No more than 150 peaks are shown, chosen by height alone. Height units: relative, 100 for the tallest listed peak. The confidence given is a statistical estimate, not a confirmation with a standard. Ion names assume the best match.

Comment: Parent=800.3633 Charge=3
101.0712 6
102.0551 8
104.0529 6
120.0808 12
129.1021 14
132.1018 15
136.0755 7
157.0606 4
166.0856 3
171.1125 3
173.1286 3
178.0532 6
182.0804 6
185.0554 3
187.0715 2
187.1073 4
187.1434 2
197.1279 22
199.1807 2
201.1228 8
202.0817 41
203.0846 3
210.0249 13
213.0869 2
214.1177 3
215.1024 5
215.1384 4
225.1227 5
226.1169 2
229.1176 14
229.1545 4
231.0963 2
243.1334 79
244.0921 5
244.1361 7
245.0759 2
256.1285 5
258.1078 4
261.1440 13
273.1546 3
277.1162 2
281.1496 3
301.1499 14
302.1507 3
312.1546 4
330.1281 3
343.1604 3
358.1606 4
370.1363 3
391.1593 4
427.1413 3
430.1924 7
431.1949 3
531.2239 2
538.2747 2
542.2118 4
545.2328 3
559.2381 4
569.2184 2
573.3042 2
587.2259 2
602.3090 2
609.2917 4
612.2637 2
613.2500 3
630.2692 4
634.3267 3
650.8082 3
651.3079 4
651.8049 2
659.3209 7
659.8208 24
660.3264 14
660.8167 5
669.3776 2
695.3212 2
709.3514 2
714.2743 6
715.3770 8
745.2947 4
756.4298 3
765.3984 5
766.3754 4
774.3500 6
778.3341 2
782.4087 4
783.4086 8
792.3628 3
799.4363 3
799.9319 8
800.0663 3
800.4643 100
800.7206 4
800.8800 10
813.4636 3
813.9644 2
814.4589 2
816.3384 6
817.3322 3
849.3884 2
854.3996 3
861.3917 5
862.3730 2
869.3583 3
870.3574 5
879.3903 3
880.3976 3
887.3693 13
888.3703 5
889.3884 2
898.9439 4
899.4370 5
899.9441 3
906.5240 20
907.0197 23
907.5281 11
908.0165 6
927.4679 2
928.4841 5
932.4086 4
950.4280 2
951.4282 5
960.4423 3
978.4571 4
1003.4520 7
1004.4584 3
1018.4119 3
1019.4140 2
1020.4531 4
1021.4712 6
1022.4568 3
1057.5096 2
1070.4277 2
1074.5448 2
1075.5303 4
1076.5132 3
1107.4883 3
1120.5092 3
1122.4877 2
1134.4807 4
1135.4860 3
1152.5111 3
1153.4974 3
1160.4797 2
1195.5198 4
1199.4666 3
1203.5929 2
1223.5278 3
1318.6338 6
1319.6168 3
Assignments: 132.1018 (y1 +L); 261.1440 (y2 +E); 202.0817 (b2 +SN); 301.1499 (b3 +V); 430.1924 (b4 +E); 559.2381 (b5 +E); 630.2692 (b6 +A); 745.2947 (b7 +D); 816.3384 (b8 +A); 887.3693 (b9 +A); 1018.4119 (b10 +M); 1160.4797 (b12 +AA); 243.1334 (y2-H2O); 899.4370 (y9-H2O); 185.0554 (b2-NH3); 542.2118 (b5-NH3); 612.2637 (b6-H2O); 613.2500 (b6-NH3); 869.3583 (b9-H2O); 273.1546 (a3); 256.1285 (int. ASP); 258.1078 (int. ADA); 330.1281 (int. EEA); 343.1604 (int. NVE); 358.1606 (int. VEE); 102.0551 (immonium E); 104.0529 (immonium M); 203.0846 (b2 M+1); 244.1361 (y2-H2O M+1); 302.1507 (b3 M+1); 431.1949 (b4 M+1); 870.3574 (b9-H2O M+1); 888.3703 (b9 M+1); 1019.4140 (b10 M+1)
Top hit: SNVEEADAAMAASPHAVDGNTVEL at M+1 [tentative]; alternatively SNVEEADAAMAASPHAVDGN(+0.98)TVEL [doubtful]
Deamidation and a 13C precursor both add about 1 Da.
From protein: Heterogeneous nuclear ribonucleoprotein A0 (HNRNPA0, Q13151) | Location: 56-79 | Measured neutral mass: 2398.068 Da (M+1 peak)

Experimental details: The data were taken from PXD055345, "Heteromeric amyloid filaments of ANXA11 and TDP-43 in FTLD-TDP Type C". Sampled organism(s): Homo sapiens. Proteolytic enzyme: chymotrypsin. MS2 spectra: HCD, acquired on Q Exactive Plus.